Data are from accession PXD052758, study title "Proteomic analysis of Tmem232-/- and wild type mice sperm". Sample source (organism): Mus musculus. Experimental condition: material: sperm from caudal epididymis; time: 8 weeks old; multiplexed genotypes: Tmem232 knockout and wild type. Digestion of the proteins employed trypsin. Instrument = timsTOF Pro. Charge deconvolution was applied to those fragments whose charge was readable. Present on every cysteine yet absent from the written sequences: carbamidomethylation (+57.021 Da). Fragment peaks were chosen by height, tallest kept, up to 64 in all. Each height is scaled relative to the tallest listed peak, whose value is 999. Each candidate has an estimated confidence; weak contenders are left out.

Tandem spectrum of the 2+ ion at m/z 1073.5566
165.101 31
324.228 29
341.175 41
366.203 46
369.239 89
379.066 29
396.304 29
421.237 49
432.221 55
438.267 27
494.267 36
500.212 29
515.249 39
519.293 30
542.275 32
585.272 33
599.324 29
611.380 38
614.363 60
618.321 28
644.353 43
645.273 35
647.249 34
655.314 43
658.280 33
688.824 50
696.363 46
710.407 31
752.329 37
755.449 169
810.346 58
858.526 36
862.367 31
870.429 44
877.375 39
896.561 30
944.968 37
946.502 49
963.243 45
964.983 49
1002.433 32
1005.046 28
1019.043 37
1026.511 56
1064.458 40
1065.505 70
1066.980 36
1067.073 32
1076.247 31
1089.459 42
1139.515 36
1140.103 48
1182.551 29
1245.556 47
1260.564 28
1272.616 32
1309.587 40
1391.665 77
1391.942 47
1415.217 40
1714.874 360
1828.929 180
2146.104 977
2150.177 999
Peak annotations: y11 1391.665, y14 +PLI 1714.874, y15 +N 1828.929, b4 432.221, b7 +PLI 755.449, b15++ 870.429, precursor 2146.104
Hits:
1. AFVNPLIPENKEEEELFK: 25%